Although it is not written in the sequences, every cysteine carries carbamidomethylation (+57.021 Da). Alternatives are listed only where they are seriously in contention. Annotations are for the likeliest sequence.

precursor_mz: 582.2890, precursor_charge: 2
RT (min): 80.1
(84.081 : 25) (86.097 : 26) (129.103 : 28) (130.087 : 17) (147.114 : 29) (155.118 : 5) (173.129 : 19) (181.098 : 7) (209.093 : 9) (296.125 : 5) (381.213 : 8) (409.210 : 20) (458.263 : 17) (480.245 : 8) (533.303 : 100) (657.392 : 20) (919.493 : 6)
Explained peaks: y1+ (147.114), b2+ (209.093), b3+ (296.125), b4+ (409.210), b5+ (480.245), y1-H2O+ (129.103), y1-NH3+ (130.087), y4-H3PO4+ (458.263), y6-H3PO4+ (657.392), b9-H3PO4+ (919.493), a2+ (181.098), a4+ (381.213), precursor-H3PO4++ (533.303), imm K-NH3 (84.081), imm L/I (86.097)
ID: (pyro)-QPSIAKS(ph)LEK (almost certain)
Modified residues: cyclisation to pyroglutamate on the N-terminus and phosphorylation on S7; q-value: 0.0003; Protein match: Uncharacterized helicase C28H8.3 (C28H8.3, Q09475); Organism: Caenorhabditis elegans; Precursor neutral mass: 1162.563 Da

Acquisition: The biological source of the sample is Caenorhabditis elegans. Experimental condition: material: whole animals, neuronal proteins labelled by TurboID; genotype: pan-neuronal pkc-1(A160E) gain of function; pan-neuronal TurboID; time: young adult; extract: streptavidin-enriched proteins, phosphopeptides. Protease used: trypsin. Acquisition details: instrument Q Exactive HF, fragmentation HCD.